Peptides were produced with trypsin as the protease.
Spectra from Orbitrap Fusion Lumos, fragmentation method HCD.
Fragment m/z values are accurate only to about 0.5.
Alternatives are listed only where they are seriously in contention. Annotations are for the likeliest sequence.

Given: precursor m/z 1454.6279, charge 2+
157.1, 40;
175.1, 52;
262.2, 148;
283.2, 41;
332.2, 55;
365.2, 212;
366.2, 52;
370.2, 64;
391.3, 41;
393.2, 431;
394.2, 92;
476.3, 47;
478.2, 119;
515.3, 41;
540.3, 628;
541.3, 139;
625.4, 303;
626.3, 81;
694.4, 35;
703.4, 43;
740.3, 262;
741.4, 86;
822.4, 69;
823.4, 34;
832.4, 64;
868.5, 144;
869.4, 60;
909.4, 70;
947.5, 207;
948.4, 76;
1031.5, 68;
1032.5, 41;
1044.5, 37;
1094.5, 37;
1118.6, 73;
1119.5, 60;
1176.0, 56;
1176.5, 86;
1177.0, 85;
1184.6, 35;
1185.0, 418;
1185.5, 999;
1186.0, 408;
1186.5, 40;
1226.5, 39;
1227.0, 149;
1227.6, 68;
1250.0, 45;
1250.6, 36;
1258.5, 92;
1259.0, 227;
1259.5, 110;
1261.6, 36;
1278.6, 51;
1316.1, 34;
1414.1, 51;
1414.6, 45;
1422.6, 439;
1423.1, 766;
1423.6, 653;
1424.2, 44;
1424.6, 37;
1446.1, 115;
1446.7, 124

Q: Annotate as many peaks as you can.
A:
175.1	y1
391.3	y3
478.2	y4
625.4	y5
740.3	y6
868.5	y7
1031.5	y8
1118.6	y9
1278.6	y10
1422.6	y12
1185.5	y21++
1259.0	y22++
393.2	b4
540.3	b5
694.4	b7
822.4	b8
909.4	b9
1259.5	b23++
157.1	y1-H2O
1261.6	y10-NH3
1176.0	y21-H2O++
365.2	a4
1044.5	a10
262.2	y2 or b3-H2O
394.2	b4 isotope
541.3	b5 isotope
626.3	y5 isotope
741.4	y6 isotope
823.4	b8 isotope
869.4	y7 isotope
1032.5	y8 isotope
1119.5	y9 isotope

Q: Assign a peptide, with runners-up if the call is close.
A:
- (pyro)-QPAIM(ox)PGQSYGLEDGSC(cam)SYKDFSESR: high, 99%

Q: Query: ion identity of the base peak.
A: m/z 1185.5 represents y21++, namely the last 21 residues (PGQSYGLEDGSCSYKDFSESR), charge 2+.

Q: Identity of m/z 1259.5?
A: The peak at m/z 1259.5 is the ion b23++, which here means the first 23 residues (QPAIMPGQSYGLEDGSCSYKDFS), charge 2+.

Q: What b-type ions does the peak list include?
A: b4, b5, b7, b8, b9 and b23.